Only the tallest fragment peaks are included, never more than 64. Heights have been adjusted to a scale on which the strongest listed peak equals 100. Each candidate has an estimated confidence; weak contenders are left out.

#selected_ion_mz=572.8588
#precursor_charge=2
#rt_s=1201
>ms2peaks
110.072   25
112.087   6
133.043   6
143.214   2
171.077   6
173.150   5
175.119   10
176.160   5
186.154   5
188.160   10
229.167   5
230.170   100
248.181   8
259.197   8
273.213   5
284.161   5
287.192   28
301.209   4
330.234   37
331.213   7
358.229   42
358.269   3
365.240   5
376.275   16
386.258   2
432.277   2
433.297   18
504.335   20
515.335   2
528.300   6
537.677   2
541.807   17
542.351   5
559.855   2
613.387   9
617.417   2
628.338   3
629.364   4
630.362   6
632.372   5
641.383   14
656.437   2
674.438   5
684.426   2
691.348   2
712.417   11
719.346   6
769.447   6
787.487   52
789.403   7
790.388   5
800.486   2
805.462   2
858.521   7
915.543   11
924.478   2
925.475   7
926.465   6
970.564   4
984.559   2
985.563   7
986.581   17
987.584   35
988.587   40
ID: (tmt)-GAP(ox)GLAGK(tmt) [strong]
Elemental formula: C45[13C]8H91N11[15N]2O14 | Monoisotopic mass: 1143.7018 Da | Bond coverage: 7 of 7 | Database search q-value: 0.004 | From protein: Collagen alpha-2(VI) chain (COL6A2, P12110) | Location: 319-326 | Observed mass: 1143.703 Da | Order not fixed by the main ion series: none
Annotated peaks: [(230.170, "tag ion"), (259.197, "a1"), (284.161, "int(P(ox)GL)"), (287.192, "b1"), (330.234, "a2"), (358.229, "b2"), (376.275, "y1"), (433.297, "y2"), (504.335, "y3"), (528.300, "b4"), (613.387, "a5"), (617.417, "y4"), (641.383, "b5"), (674.438, "y5"), (684.426, "a6"), (712.417, "b6"), (769.447, "b7"), (787.487, "y6"), (858.521, "y7")]

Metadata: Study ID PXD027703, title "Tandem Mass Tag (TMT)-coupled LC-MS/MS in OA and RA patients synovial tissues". Sampled organism(s): Homo sapiens. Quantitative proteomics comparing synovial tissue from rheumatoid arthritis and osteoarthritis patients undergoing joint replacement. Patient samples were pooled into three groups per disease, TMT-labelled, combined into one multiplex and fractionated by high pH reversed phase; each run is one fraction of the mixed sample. Experimental condition: run type: fraction series; material: synovial tissue; mixed groups: rheumatoid arthritis pools and osteoarthritis pools; extract: high pH reversed-phase peptide fraction. Protease used: trypsin. Setup: Q Exactive, HCD.